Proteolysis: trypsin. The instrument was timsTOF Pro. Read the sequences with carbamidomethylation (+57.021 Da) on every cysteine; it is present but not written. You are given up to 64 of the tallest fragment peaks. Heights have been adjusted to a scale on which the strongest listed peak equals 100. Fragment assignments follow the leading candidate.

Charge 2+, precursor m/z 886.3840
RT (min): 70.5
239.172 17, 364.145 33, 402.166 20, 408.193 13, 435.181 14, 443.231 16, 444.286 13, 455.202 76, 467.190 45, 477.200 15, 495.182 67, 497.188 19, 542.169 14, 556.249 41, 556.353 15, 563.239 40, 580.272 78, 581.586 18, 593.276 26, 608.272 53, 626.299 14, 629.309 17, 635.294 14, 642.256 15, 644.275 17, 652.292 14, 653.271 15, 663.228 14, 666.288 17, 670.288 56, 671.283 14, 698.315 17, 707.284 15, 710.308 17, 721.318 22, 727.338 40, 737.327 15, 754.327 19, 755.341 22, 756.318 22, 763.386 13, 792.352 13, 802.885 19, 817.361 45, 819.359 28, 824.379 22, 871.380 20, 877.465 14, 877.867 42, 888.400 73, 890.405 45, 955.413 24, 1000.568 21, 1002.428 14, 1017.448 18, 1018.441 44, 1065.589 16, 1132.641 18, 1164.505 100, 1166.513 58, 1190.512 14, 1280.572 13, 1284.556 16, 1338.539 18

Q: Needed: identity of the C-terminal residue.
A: That is histidine (H).

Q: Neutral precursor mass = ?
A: 1770.753 Da; that is (m/z − 1.00728) times 2.

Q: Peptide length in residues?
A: 15 amino acid residues.

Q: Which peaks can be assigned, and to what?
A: b3 (364.145), y4 (455.202), a4 (467.190), b4 (495.182), y5 (556.249), a5 (580.272), b5 (608.272), y6-H2O (652.292), y6-NH3 (653.271), y6 (670.288), a6 (727.338), b6-H2O (737.327), b6 (755.341), y7 (817.361), y8-NH3 (871.380), precursor-NH3++ (877.867), y8 (888.400), b8 (955.413), y9 (1017.448), y10 (1164.505)

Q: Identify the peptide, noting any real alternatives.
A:
  YAEMLFEAFNTPAMH (99%)

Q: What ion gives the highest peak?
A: m/z: 1164.505 | Ion: y10 | Description: the last 10 residues (FEAFNTPAMH), charge 1+

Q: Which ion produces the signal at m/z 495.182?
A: m/z 495.182 is assigned as b4, that is, the first 4 residues (YAEM), charge 1+.